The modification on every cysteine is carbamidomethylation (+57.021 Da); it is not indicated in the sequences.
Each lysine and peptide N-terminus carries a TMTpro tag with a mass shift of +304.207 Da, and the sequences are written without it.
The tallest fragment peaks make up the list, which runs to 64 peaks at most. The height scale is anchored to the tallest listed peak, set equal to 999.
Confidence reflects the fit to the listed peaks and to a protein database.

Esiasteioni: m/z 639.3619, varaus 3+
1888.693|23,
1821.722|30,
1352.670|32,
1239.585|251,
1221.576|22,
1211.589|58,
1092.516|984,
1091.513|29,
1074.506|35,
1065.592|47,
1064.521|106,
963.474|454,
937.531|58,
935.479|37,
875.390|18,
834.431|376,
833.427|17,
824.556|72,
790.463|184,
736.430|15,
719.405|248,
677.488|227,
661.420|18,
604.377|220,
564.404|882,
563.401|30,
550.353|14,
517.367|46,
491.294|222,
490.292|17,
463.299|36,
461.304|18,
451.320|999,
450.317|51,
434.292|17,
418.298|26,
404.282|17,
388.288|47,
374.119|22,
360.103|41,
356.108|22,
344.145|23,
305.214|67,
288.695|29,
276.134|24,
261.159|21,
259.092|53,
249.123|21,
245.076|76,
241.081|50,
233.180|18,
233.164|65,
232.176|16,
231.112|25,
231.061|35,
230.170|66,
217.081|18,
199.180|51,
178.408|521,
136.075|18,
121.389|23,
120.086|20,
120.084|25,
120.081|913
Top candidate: WIDDEEFLIK (high)
Modifications: only the fixed ones
Bonds covered: 9 of 9
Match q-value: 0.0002
Observed mass: 1915.064 Da
Order not shown by the fragments: none
Assignments:
1888.693|23 <?>,
1821.722|30 <?>,
1352.670|32 <b8>,
1239.585|251 <b7>,
1221.576|22 <b7-H2O>,
1211.589|58 <a7>,
1092.516|984 <b6>,
1091.513|29 <?>,
1074.506|35 <b6-H2O>,
1065.592|47 <?>,
1064.521|106 <a6>,
963.474|454 <b5>,
937.531|58 <?>,
935.479|37 <a5>,
875.390|18 <?>,
834.431|376 <b4>,
833.427|17 <?>,
824.556|72 <y4>,
790.463|184 <?>,
736.430|15 <?>,
719.405|248 <b3>,
677.488|227 <y3>,
661.420|18 <?>,
604.377|220 <b2>,
564.404|882 <y2>,
563.401|30 <?>,
550.353|14 <?>,
517.367|46 <?>,
491.294|222 <b1>,
490.292|17 <?>,
463.299|36 <a1>,
461.304|18 <?>,
451.320|999 <y1>,
450.317|51 <?>,
434.292|17 <y1-NH3>,
418.298|26 <?>,
404.282|17 <?>,
388.288|47 <?>,
374.119|22 <internal-DEE>,
360.103|41 <internal-DDE>,
356.108|22 <internal-DEE-H2O>,
344.145|23 <internal-IDD>,
305.214|67 <tag ion>,
288.695|29 <?>,
276.134|24 <?>,
261.159|21 <internal-FL>,
259.092|53 <internal-EE>,
249.123|21 <?>,
245.076|76 <internal-DE>,
241.081|50 <internal-EE-H2O>,
233.180|18 <?>,
233.164|65 <internal-FL-CO>,
232.176|16 <?>,
231.112|25 <?>,
231.061|35 <internal-DD>,
230.170|66 <?>,
217.081|18 <internal-DE-CO>,
199.180|51 <?>,
178.408|521 <?>,
136.075|18 <?>,
121.389|23 <?>,
120.086|20 <?>,
120.084|25 <?>,
120.081|913 <immonium F>

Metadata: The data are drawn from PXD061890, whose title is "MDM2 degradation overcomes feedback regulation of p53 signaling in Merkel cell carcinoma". The sample was sourced from Homo sapiens. Protein digestion was performed with trypsin. Spectra were acquired by HCD fragmentation; the instrument was Orbitrap Fusion Lumos.